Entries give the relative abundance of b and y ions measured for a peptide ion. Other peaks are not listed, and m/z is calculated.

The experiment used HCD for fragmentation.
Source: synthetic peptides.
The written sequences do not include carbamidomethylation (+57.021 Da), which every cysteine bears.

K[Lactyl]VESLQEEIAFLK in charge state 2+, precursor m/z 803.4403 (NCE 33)
-----
m=147.113 h=100 "y1"
m=260.197 h=44 "y2"
m=300.192 h=73 "b2"
m=407.265 h=31 "y3"
m=429.234 h=38 "b3"
m=478.302 h=54 "y4"
m=516.266 h=10 "b4"
m=591.386 h=14 "y5"
m=720.429 h=19 "y6"
m=849.472 h=34 "y7"
m=977.530 h=36 "y8"
m=1090.614 h=17 "y9"
m=1128.578 h=50 "b9"
m=1177.646 h=43 "y10"
m=1306.689 h=93 "y11"
m=1405.757 h=22 "y12"
-----

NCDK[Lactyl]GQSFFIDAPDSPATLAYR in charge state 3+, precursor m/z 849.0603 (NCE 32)
-----
m=175.119 h=19 "y1"
m=338.182 h=8 "y2"
m=396.224 h=5 "y7^2+"
m=409.219 h=9 "y3"
m=431.672 h=1 "b7^2+"
m=439.740 h=7 "y8^2+"
m=522.303 h=8 "y4"
m=545.780 h=38 "y10^2+"
m=578.740 h=2 "b9^2+"
m=581.299 h=17 "y11^2+"
m=590.224 h=4 "b4"
m=623.351 h=6 "y5"
m=647.245 h=16 "b5"
m=692.796 h=5 "b11^2+"
m=694.388 h=4 "y6"
m=695.354 h=1 "y13^2+"
m=791.441 h=42 "y7"
m=878.473 h=55 "y8"
m=961.915 h=1 "b17^2+"
m=978.479 h=6 "y18^2+"
m=993.500 h=18 "y9"
m=1078.537 h=12 "y19^2+"
m=1090.553 h=100 "y10"
m=1156.473 h=1 "b9"
m=1161.590 h=14 "y11"
m=1276.617 h=25 "y12"
m=1389.701 h=2 "y13"
-----

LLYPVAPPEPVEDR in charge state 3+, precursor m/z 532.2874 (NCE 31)
-----
m=175.119 h=57 "y1"
m=210.098 h=4 "y3^2+"
m=290.146 h=28 "y2"
m=308.158 h=42 "y5^2+"
m=390.239 h=15 "b3"
m=421.206 h=12 "y7^2+"
m=469.733 h=54 "y8^2+"
m=487.292 h=13 "b4"
m=505.251 h=2 "y9^2+"
m=518.257 h=26 "y4"
m=586.360 h=9 "b5"
m=615.310 h=100 "y5"
m=741.385 h=6 "y13^2+"
m=744.352 h=17 "y6"
m=841.405 h=42 "y7"
m=938.458 h=15 "y8"
m=980.545 h=3 "b9"
m=1009.495 h=6 "y9"
-----